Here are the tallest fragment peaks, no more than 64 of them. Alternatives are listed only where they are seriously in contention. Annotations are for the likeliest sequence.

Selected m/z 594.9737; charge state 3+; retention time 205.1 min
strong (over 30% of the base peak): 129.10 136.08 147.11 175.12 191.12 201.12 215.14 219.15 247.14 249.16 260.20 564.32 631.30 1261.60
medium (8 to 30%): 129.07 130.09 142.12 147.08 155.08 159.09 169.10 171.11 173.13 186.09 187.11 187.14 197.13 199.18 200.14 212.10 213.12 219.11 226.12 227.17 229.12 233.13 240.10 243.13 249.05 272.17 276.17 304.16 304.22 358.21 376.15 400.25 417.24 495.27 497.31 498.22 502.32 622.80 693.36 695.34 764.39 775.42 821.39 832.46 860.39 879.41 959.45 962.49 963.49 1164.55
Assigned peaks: y1 +R 175.12 | y2 +E 304.16 | y3 +L 417.24 | y4 +F 564.32 | y5 +E 693.36 | y6 +A 764.39 | y7 +D 879.41 | y10 +PTS 1164.55 | y11 +P 1261.60 | y11²⁺ 631.30 | b2 +VF 247.14 | a2 219.15 | internal PPTSD 498.22
Plausible peptides:
#1 VFFKPPTSDAEFLER (0.99)
Precursor error: +0.2 ppm
Share of listed intensity explained: 30%
Bonds covered: 10 of 14
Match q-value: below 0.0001
From protein: PNMA family member 1 (PNMA1, F7FH11)
Organism: Callithrix jacchus

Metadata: The study's record names Callithrix jacchus and Mus musculus. Recorded for this sample: health: normal; time: adult; extract: postsynaptic density fraction. Digest: trypsin. MS/MS on Q Exactive HF-X, fragmentation by HCD.